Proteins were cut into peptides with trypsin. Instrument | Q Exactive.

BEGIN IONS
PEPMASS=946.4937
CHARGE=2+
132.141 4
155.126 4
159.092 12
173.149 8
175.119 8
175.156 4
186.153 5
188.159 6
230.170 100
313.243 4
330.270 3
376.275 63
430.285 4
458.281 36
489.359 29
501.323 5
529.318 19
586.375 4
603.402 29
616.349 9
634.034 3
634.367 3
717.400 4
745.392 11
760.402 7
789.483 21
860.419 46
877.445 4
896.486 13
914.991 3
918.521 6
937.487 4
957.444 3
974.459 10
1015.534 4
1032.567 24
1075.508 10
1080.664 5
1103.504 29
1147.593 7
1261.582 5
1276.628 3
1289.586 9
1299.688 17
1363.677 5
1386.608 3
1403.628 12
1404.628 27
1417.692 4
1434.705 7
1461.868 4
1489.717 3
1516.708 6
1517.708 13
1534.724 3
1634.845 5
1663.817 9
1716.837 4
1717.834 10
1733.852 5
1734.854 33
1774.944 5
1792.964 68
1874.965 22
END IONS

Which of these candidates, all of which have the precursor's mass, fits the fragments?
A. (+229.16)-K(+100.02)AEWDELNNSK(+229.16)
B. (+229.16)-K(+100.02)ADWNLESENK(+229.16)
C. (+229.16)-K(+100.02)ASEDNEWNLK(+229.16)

Answer: C
The b and y ions that match come to 6 for A, 6 for B and 20 for C.

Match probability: 0.90
Peak labels: 159.092 is imm. W; 230.170 is intact tag; 376.275 is y1; 430.285 is a1; 458.281 is b1; 489.359 is y2; 501.323 is a2; 529.318 is b2; 586.375 is y3-NH3; 603.402 is y3; 616.349 is b3; 717.400 is a4; 745.392 is b4; 789.483 is y4; 860.419 is b5; 918.521 is y5; 937.487 is precursor-H2O 2+; 957.444 is b6-NH3; 974.459 is b6; 1015.534 is y6-NH3; 1032.567 is y6; 1075.508 is a7; 1103.504 is b7; 1147.593 is y7; 1261.582 is a8; 1276.628 is y8; 1289.586 is b8; 1363.677 is y9; 1386.608 is b9-NH3; 1403.628 is b9; 1434.705 is y10; 1516.708 is b10